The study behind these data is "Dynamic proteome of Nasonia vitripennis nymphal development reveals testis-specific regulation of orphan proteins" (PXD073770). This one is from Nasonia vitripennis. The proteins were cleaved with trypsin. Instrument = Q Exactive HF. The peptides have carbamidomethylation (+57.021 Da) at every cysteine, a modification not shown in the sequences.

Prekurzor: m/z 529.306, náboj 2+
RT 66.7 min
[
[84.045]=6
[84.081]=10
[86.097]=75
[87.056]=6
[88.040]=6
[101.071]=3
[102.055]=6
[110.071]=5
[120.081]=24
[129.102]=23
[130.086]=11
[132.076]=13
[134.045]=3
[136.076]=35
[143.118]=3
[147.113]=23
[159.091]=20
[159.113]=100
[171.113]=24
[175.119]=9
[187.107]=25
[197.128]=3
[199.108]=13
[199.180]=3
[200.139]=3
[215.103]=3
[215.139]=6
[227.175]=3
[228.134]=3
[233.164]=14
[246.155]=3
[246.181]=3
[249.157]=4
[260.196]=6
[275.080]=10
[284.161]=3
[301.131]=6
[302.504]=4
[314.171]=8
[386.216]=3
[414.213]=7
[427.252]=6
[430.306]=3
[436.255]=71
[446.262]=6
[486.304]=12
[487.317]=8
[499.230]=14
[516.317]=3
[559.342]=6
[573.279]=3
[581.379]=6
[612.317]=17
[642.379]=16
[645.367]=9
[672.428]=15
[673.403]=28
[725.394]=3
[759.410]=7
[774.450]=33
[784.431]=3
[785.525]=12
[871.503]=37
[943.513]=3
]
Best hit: SVPTWNILK (confident, 99%)
Modifications: none
Formula: C50H80N12O13
Monoisotopic mass: 1056.5968 Da
Bonds covered: 5 of 8
Organism: Nasonia vitripennis
Observed mass: 1056.597 Da
Order taken from the database: S1-V2, W5-I7
Peak identities: 84.081 -> immonium K-NH3; 86.097 -> immonium L/I; 87.056 -> immonium N; 129.102 -> y1-H2O+; 130.086 -> y1-NH3+; 147.113 -> y1+; 159.091 -> immonium W; 159.113 -> a2+; 187.107 -> b2+; 197.128 -> VP internal; 199.108 -> PT internal; 199.180 -> IL-CO internal; 227.175 -> IL internal; 260.196 -> y2+; 284.161 -> b3+; 301.131 -> WN internal; 427.252 -> y7-H2O++; 436.255 -> y7++; 499.230 -> PTWN internal; 612.317 -> PTWNI internal; 673.403 -> y5+; 725.394 -> PTWNIL internal; 774.450 -> y6+; 871.503 -> y7+
Likely co-fragmented peptide: LGGWPVLEGK (2+), giving 171.113 -> b2+; 228.134 -> b3+; 414.213 -> b4+; 446.262 -> y4+; 642.379 -> y6+